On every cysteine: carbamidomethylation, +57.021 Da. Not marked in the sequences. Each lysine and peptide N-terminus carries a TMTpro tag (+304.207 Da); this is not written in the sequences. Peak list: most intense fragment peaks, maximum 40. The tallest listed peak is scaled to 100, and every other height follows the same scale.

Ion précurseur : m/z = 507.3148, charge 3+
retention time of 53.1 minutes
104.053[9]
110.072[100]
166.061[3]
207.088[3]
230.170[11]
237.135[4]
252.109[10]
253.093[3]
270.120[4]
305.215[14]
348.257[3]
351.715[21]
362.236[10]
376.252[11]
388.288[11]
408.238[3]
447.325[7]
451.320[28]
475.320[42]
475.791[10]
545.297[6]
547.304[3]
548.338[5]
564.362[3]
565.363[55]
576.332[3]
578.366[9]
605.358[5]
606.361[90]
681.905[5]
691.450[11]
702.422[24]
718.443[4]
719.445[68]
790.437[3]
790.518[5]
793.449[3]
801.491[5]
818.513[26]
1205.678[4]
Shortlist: {"GLMLVHNK": "confident, 99%"}
Modifications: only the fixed ones
Formula: C56[13C]14H120N14[15N]4O16S
Calculated monoisotopic mass: 1518.9201 Da
Error: +1.6 ppm
Intensity explained: 85%
Bond coverage: 7 of 7
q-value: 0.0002
From protein: Glucosamine-6-phosphate deaminase 1 (GNPDA1, P46926)
Location: 257-264
Stretches of unproven order: none
Assigned peaks:
y1 +K: 451.320
y2 +N: 565.363
y3 +H: 702.422
y3++: 351.715
y4 +V: 801.491
b1 +G: 362.236
b2 +L: 475.320
b3 +M: 606.361
b4 +L: 719.445
b5 +V: 818.513
y2-NH3: 548.338
a2: 447.325
a3: 578.366
a4: 691.450
a5: 790.518
int(VH): 237.135
int(HN): 252.109
imm M: 104.053
imm H: 110.072
cleaved tag: 305.215

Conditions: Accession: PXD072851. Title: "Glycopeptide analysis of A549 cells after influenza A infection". Sample conditions: organism: Homo sapiens; influenza A virus; strain: A549; material: cells; fraction: F14. The protease used was trypsin. MS2 fragmentation method: HCD.